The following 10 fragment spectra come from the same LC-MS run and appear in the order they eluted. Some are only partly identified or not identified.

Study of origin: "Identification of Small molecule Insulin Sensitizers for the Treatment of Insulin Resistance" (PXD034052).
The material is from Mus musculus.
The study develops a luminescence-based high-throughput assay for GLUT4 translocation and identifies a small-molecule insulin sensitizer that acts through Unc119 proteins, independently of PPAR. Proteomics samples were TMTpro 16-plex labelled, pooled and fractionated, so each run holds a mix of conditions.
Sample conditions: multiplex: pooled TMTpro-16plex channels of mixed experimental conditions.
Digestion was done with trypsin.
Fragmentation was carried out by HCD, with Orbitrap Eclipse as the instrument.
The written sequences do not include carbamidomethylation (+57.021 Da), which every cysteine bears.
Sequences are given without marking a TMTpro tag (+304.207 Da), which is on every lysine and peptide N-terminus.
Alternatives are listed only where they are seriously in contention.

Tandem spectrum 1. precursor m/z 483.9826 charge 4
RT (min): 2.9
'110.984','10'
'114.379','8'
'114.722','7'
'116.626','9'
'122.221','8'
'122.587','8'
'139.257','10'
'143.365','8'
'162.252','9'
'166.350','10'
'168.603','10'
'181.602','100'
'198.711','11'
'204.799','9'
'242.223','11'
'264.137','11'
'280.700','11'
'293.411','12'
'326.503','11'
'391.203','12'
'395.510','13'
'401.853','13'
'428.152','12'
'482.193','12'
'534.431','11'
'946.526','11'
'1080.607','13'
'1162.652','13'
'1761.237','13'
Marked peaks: -
ID: unidentified

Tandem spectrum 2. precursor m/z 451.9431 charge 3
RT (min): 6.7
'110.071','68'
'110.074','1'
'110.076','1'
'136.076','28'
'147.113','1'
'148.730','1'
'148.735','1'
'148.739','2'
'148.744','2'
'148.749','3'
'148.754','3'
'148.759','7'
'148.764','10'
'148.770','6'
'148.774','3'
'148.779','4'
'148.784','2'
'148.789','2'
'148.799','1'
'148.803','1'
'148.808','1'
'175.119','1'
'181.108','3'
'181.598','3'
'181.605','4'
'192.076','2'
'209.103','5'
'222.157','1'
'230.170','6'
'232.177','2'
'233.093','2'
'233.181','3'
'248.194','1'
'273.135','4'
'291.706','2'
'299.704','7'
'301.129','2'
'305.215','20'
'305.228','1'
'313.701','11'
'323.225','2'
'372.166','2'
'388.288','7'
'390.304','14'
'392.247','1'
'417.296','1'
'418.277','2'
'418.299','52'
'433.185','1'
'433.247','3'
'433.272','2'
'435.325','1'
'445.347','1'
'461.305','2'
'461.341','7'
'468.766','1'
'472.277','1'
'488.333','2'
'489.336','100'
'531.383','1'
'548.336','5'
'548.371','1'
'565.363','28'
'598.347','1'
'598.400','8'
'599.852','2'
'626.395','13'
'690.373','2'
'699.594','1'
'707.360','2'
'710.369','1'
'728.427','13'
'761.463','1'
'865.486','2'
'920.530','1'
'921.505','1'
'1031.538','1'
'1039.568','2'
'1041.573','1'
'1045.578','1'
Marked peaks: -
ID: unknown

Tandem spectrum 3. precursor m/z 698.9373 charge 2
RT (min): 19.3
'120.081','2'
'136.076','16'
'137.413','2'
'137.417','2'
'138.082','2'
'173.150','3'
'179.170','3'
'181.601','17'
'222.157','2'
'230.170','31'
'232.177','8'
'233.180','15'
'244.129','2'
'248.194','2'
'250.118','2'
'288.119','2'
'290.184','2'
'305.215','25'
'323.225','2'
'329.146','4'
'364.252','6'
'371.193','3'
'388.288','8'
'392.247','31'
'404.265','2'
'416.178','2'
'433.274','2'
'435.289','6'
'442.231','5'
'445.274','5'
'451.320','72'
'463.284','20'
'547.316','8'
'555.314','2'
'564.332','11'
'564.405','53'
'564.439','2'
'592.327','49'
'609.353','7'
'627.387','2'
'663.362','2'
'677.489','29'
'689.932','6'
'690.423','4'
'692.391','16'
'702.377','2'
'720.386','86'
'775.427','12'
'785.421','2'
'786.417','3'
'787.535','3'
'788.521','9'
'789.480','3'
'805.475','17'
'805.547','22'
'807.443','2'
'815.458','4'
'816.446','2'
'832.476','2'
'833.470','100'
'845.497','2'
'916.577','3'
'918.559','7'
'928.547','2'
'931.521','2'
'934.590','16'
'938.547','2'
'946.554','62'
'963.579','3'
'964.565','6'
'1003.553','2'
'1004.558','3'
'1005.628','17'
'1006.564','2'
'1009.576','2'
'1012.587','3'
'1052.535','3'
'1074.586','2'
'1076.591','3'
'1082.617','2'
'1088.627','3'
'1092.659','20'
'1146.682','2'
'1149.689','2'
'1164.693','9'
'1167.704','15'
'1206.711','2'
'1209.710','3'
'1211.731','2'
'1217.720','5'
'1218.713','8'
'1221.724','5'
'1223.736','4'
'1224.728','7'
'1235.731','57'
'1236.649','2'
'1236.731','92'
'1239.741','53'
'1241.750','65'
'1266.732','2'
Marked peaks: -
ID: no peptide assigned

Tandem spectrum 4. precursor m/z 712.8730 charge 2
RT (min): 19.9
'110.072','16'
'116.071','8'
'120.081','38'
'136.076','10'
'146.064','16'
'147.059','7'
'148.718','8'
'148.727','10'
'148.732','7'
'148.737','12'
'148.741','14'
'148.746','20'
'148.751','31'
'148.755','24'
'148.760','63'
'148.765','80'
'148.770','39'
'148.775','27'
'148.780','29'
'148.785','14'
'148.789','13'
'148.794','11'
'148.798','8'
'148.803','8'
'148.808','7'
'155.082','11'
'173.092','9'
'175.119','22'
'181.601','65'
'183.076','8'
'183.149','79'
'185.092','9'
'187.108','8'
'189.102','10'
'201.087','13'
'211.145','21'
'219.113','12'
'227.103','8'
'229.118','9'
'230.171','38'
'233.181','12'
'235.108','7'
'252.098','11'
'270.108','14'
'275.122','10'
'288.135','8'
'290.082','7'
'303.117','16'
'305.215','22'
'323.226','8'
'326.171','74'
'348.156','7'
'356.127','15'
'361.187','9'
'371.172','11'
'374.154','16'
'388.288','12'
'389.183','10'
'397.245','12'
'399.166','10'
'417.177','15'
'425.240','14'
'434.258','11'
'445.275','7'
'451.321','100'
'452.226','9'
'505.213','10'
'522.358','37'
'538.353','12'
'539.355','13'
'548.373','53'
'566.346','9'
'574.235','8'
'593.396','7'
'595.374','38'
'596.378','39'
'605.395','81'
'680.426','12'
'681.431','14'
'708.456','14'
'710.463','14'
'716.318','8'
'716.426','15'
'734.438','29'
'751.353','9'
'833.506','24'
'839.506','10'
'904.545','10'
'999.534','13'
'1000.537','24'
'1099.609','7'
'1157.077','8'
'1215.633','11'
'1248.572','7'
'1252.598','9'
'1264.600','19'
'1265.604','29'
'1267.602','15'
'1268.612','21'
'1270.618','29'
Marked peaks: -
ID: unidentified

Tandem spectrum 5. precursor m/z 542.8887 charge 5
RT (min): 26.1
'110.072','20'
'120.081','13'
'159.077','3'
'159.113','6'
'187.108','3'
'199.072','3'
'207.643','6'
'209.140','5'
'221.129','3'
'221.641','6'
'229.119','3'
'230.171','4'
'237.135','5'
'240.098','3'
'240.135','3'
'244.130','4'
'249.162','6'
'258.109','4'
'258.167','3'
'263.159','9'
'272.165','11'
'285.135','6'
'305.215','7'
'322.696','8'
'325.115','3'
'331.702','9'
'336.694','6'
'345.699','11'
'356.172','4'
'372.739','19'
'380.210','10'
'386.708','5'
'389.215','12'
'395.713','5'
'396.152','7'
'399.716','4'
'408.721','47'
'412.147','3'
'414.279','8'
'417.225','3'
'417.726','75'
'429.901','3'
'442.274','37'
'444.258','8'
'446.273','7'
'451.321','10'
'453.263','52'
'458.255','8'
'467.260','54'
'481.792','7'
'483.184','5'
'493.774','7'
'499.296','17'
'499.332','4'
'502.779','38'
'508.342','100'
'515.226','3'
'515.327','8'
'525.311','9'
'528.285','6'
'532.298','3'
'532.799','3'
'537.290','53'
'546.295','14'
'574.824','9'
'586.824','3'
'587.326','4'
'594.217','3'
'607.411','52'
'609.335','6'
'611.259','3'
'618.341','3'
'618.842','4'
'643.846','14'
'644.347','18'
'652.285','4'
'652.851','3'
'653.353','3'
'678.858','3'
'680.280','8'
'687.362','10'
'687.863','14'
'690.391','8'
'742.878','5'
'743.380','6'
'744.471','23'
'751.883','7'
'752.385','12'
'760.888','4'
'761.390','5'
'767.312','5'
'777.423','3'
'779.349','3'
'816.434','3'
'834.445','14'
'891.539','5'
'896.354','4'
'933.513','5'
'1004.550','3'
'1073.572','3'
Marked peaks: -
ID: unknown

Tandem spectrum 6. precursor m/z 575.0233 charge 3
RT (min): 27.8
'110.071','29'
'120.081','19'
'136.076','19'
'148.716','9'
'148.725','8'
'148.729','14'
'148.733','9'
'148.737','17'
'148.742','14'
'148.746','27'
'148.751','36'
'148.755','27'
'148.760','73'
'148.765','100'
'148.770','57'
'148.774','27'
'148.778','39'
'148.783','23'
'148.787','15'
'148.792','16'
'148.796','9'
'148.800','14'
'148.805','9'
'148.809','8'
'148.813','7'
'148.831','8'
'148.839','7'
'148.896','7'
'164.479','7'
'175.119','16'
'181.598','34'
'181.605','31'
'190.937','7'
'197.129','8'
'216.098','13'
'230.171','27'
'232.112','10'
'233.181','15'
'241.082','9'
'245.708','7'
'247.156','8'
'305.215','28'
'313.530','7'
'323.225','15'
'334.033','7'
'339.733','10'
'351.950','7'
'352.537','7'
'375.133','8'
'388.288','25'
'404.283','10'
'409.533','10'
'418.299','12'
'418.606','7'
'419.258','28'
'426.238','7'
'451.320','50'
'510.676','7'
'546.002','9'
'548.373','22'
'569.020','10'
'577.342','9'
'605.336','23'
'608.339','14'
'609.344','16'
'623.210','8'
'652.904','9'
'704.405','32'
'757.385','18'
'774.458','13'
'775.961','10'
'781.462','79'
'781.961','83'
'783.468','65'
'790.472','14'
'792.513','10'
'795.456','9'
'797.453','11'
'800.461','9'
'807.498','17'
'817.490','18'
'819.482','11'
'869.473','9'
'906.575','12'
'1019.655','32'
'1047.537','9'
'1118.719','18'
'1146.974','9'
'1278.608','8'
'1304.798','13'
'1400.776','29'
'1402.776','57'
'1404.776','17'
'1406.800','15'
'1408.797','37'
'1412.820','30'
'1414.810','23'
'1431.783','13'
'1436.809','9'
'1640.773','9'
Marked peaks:
  175.119 y1
  339.733 y3++
  807.498 y4
  906.575 y5
  1019.655 y6
  1118.719 y7
  1304.798 y8
  652.904 y8++
  419.258 b1
  605.336 b2
  704.405 b3
  817.490 b4
  790.472 y4-NH3
  800.461 b4-NH3
  577.342 a2
  569.020 precursor-H2O+++
  305.215 intact tag
ID: NWVLVEKAR
Certainty: fairly confident
Other candidates: nothing close
Source protein: Adenosine kinase (Adk, P55264); Stretches of unproven order: K7-A8

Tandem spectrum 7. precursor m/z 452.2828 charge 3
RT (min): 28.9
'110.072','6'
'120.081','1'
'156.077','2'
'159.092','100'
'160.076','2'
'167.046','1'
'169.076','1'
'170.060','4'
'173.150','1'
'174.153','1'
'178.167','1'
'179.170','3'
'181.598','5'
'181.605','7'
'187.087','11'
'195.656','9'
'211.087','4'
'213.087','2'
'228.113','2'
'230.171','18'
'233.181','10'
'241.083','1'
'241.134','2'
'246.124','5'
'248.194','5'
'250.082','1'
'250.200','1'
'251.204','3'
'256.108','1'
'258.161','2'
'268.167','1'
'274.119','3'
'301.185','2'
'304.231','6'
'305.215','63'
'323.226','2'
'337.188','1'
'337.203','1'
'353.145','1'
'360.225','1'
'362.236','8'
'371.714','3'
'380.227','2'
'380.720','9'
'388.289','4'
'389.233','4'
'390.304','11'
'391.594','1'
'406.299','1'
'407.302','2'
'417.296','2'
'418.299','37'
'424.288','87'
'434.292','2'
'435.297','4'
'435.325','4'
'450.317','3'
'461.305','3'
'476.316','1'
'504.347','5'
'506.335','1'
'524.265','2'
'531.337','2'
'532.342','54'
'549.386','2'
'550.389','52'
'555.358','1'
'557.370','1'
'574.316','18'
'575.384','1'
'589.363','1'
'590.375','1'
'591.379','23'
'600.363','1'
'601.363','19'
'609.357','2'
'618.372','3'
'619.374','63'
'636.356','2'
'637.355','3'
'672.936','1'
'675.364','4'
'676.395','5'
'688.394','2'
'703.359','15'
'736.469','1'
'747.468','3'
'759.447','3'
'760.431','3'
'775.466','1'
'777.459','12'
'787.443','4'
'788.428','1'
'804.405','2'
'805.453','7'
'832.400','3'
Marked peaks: -
ID: none found

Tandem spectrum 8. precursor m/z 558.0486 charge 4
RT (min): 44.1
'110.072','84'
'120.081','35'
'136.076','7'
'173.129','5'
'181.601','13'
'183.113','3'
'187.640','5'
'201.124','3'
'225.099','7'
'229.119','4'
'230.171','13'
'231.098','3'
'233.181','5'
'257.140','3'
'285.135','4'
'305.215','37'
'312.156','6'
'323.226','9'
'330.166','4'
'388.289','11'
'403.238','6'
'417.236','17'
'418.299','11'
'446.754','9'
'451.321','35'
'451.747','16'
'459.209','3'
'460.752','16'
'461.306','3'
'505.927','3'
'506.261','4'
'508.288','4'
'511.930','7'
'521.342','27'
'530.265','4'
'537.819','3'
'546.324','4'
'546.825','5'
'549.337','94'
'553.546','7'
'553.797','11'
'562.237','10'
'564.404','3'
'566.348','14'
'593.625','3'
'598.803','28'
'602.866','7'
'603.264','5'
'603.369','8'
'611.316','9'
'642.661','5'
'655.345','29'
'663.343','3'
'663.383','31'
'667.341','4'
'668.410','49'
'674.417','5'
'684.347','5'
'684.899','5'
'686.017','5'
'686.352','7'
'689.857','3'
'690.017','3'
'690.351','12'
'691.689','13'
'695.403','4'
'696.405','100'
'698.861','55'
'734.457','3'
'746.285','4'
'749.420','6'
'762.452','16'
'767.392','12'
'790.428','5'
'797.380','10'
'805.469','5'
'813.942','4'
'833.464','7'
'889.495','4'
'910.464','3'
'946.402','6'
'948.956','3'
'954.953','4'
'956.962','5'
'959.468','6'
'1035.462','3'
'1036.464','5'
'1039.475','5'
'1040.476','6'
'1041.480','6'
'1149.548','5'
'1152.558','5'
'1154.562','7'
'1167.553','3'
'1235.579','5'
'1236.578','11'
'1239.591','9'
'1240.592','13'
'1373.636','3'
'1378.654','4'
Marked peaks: -
ID: not identified

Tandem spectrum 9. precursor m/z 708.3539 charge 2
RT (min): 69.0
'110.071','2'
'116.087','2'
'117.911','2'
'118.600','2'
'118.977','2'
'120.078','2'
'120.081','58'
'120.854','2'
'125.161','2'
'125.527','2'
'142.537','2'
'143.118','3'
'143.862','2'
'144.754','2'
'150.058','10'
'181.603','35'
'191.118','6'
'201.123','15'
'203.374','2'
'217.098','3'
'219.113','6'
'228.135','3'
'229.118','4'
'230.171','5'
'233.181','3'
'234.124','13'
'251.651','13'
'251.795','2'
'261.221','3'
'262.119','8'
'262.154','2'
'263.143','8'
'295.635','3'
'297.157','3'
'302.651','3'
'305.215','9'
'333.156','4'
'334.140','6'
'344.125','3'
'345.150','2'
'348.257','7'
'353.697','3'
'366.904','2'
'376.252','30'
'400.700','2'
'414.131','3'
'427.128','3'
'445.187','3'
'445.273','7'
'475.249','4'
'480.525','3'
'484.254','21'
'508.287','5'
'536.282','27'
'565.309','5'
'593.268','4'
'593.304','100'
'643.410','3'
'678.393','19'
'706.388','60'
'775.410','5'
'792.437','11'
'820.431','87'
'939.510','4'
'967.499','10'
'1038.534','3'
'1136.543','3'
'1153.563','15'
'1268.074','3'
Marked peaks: -
ID: none found

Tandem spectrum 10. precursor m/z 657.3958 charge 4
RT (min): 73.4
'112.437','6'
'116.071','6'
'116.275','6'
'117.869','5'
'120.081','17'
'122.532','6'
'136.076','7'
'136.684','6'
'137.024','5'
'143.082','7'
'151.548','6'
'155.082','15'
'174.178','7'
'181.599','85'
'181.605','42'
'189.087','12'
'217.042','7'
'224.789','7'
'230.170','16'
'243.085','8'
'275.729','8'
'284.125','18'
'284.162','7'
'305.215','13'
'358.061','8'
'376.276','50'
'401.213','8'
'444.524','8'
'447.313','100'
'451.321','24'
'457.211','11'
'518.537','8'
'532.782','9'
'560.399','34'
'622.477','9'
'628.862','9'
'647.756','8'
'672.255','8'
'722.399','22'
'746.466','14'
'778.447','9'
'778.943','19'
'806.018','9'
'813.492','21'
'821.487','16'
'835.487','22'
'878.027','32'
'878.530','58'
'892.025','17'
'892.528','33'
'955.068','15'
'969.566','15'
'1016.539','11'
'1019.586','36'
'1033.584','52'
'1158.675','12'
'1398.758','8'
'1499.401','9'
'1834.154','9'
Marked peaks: -
ID: not identified